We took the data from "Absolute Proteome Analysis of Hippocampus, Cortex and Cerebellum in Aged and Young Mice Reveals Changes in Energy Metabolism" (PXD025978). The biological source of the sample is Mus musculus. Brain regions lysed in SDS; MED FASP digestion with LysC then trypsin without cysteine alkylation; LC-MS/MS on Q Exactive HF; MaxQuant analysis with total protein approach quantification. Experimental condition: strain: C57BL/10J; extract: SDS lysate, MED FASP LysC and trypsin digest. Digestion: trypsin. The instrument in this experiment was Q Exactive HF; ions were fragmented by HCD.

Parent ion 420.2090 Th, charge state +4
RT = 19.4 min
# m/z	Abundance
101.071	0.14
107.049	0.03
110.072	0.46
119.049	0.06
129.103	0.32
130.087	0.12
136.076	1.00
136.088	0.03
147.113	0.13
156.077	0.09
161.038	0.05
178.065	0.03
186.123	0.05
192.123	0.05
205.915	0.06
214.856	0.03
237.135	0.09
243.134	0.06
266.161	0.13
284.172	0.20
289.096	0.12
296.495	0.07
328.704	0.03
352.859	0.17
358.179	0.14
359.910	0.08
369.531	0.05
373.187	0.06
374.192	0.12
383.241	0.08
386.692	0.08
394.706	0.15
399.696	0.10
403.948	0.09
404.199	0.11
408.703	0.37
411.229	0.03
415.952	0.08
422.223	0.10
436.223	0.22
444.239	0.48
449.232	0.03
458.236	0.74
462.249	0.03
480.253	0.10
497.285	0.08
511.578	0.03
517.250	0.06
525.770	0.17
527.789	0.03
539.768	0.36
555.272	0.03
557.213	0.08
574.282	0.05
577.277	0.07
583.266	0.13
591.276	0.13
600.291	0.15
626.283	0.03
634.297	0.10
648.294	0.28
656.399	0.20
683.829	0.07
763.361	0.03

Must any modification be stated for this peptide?
No, nothing to report.

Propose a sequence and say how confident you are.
{"TRDGERTVYCNVHK": "high"}

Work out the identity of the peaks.
y1	147.113
y2	284.172
y3	383.241
y3(2+)	192.123
y4	497.285
y5	600.291
y6	763.361
b3	373.187
b6(2+)	358.179
b7(2+)	408.703
b8(2+)	458.236
b9(2+)	539.768
b10(2+)	591.276
b11(2+)	648.294
y1-H2O	129.103
y1-NH3	130.087
y2-H2O	266.161
y4-NH3	480.253
y5-NH3	583.266
b7-H2O(2+)	399.696
b8-H2O(2+)	449.232
precursor-NH3(4+)	415.952
internal-VH	237.135
imm H	110.072
imm Y	136.076

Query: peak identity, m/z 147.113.
The ion y1 gives the peak at m/z 147.113; it corresponds to the last residue (K), charge 1+.

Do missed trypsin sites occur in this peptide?
Yes, 2: after R2 and R6.

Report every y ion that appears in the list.
y1, y2, y3, y4, y5 and y6.

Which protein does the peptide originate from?
Transcription intermediary factor 1-beta (Trim28, Q62318), residues 201 to 214.